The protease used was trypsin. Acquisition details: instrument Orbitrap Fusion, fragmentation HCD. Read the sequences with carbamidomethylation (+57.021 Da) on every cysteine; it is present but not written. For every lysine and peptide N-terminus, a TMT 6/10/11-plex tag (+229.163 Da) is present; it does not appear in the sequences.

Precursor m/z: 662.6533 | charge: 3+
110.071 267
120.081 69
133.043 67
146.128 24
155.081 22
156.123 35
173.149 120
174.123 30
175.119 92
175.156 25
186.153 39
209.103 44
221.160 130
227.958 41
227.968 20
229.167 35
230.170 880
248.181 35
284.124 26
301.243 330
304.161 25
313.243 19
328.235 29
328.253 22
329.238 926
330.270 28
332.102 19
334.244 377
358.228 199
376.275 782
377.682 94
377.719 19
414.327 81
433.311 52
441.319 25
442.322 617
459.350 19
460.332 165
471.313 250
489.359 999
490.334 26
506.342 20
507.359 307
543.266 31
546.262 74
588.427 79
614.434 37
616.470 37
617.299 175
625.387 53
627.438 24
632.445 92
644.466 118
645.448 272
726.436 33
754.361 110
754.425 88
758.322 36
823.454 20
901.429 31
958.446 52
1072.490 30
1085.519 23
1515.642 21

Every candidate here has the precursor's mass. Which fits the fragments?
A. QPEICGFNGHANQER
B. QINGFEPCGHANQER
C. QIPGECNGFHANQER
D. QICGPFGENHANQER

QIPGECNGFHANQER, choice C. Matched b and y ions stand at 8 for A, 10 for B, 16 for C and 10 for D.

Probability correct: 99%
Identified fragments: imm(H) at 110.071 | imm(F) at 120.081 | imm(C(cam)) at 133.043 | y1 at 175.119 | whole tag at 230.170 | y2 at 304.161 | b1 at 358.228 | y6++ at 377.682 | b2 at 471.313 | y4 at 546.262 | y5 at 617.299 | b4 at 625.387 | a5 at 726.436 | y6 at 754.361 | b5 at 754.425 | y13++ at 758.322 | y7 at 901.429 | y8 at 958.446 | y9 at 1072.490 | b8 at 1085.519 | y13 at 1515.642